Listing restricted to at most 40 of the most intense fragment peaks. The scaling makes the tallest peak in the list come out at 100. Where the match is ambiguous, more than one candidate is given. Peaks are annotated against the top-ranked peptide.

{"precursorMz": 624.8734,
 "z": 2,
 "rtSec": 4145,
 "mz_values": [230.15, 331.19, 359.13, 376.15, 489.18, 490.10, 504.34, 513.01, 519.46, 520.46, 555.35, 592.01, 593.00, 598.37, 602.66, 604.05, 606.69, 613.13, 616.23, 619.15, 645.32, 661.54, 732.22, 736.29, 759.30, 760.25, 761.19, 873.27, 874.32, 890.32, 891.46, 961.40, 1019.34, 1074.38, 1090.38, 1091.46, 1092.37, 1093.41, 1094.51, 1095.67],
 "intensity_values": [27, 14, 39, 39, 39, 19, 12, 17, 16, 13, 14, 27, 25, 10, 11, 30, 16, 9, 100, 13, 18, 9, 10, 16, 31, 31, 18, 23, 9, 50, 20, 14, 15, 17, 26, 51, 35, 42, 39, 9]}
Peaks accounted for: 331.19 is a1; 359.13 is b1; 376.15 is y1; 489.18 is y2; 490.10 is b2; 604.05 is b3; 645.32 is y4; 732.22 is a5; 759.30 is y5; 873.27 is b6; 874.32 is b6 iso1; 890.32 is y6; 891.46 is y6 iso1
Sequence: (+229.16)-EMNGVLK(+229.16), probability 99%
PTMs: a TMT 6/10/11-plex tag on the N-terminus and a TMT 6/10/11-plex tag on K7
Precursor error: +0.7 ppm
Explained intensity: 35%
Bond coverage: 5 of 6
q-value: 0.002
Neutral mass: 1247.732 Da
Order not shown by the fragments: G4-V5

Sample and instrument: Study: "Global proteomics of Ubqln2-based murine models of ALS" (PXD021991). Organisms in this study: Homo sapiens and Mus musculus. The protease here was trypsin. Method used for fragmentation: CID. MS2 resolution: low (0.5 m/z tolerance).